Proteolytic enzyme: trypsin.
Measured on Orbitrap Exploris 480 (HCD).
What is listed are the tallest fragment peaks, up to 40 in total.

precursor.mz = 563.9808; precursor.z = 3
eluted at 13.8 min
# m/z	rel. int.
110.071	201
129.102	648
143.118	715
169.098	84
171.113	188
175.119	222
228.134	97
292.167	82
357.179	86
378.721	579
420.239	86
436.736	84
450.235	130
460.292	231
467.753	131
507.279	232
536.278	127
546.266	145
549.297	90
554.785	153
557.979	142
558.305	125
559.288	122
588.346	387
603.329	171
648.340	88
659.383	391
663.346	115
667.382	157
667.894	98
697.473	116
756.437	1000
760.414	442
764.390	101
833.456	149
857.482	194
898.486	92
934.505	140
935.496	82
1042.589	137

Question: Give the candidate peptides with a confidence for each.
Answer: GIGEKYGKTPAQTALR
Chance of being right: 99%

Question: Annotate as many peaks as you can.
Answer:
- a2, 143.118
- int. PA, 169.098
- b2, 171.113
- y1, 175.119
- b3, 228.134
- int. KY, 292.167
- b4, 357.179
- y7²⁺, 378.721
- y8-H2O²⁺, 420.239
- int. YGKT, 450.235
- y4, 460.292
- b9²⁺, 467.753
- b10-H2O²⁺, 507.279
- prec-H2O³⁺, 557.979
- prec-NH3³⁺, 558.305
- y5, 588.346
- y11²⁺, 603.329
- b6, 648.340
- y6, 659.383
- y12²⁺, 667.382
- y7, 756.437
- y14²⁺, 760.414
- b8, 833.456
- y8, 857.482
- b9, 934.505
- y10, 1042.589

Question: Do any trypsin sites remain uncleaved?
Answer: The count is 2, after K5 and K8.

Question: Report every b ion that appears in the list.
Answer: b2, b3, b4, b6, b8 and b9.

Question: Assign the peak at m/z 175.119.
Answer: The signal at m/z 175.119 is annotated y1: the last residue (R), charge 1+.

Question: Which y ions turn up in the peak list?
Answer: y1, y4, y5, y6, y7, y8, y10, y11, y12 and y14.